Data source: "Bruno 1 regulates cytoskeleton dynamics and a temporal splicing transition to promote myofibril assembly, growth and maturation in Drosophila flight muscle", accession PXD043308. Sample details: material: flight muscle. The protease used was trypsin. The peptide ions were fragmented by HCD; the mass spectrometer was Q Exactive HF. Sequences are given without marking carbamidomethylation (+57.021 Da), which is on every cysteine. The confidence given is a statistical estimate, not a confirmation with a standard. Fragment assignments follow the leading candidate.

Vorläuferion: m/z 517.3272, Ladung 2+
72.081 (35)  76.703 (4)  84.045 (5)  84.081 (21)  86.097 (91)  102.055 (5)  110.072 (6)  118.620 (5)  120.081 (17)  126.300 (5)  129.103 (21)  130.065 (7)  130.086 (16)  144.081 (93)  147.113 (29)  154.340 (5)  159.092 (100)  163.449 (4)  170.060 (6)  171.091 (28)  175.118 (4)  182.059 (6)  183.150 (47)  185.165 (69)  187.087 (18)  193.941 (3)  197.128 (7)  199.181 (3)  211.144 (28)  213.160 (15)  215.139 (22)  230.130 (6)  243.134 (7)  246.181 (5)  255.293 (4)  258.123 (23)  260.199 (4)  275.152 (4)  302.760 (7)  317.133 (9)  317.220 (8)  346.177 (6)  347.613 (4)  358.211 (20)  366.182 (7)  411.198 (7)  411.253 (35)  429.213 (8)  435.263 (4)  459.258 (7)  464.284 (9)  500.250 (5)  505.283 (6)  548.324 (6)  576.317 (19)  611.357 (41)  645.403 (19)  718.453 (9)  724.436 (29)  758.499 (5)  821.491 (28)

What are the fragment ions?
- 147.113: y1 +K
- 246.181: y2 +V
- 317.220: y3 +A
- 464.284: y4 +F
- 611.357: y5 +F
- 724.436: y6 +L
- 821.491: y7 +P
- 411.253: y7(2+)
- 213.160: b2 +LV
- 129.103: y1-H2O
- 130.086: y1-NH3
- 185.165: a2
- 358.211: internal PLF
- 366.182: internal FFA
- 505.283: internal PLFF
- 576.317: internal PLFFA
- 72.081: imm(V)
- 84.081: imm(K-NH3)
- 86.097: imm(L/I)
- 120.081: imm(F)

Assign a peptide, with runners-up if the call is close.
1. LVPLFFAVK (confidence 99%)

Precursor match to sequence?
A theoretical m/z of 517.3259 puts the error at +2.6 ppm.

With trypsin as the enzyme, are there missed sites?
The peptide contains none.

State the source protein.
Transient receptor potential cation channel protein painless (pain, Q9W0Y6), residues 370 to 378.

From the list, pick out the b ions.
b2.